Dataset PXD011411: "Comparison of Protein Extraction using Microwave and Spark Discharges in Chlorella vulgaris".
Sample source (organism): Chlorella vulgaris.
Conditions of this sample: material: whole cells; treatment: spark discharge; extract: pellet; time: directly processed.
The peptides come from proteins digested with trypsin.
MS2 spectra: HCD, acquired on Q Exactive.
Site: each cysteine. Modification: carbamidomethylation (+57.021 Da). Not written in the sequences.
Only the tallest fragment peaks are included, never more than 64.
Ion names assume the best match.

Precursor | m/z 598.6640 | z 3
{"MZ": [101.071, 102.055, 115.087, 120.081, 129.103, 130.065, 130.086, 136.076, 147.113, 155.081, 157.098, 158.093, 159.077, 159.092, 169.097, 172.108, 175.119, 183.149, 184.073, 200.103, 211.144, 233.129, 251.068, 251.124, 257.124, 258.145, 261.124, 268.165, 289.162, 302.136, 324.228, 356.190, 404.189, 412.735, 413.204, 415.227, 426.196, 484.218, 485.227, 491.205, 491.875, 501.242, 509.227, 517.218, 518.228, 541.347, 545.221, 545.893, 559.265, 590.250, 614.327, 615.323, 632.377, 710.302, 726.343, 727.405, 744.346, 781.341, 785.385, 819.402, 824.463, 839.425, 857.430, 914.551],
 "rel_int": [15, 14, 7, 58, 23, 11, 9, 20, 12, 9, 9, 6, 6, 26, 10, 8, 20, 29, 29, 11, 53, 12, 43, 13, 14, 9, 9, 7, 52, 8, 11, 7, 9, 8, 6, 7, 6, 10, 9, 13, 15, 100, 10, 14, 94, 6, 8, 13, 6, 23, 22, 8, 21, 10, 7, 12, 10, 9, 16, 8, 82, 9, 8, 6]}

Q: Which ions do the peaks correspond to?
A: Imm-E at 102.055; y1-NH3 at 158.093; b2 at 159.077; y1 at 175.119; y5 2+ at 251.124; y3 at 289.162; int. TEA at 302.136; int. LLP at 324.228; y4 at 404.189; y8 2+ at 412.735; b5-NH3 at 426.196; y5-NH3 at 484.218; y5 at 501.242; y6 at 614.327; b8-H2O at 726.343; y7 at 727.405; b8 at 744.346; y8 at 824.463; b9-H2O at 839.425; b9 at 857.430

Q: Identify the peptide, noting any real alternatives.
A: GTANVTEALLPLIPDGGR
Confidence: 99%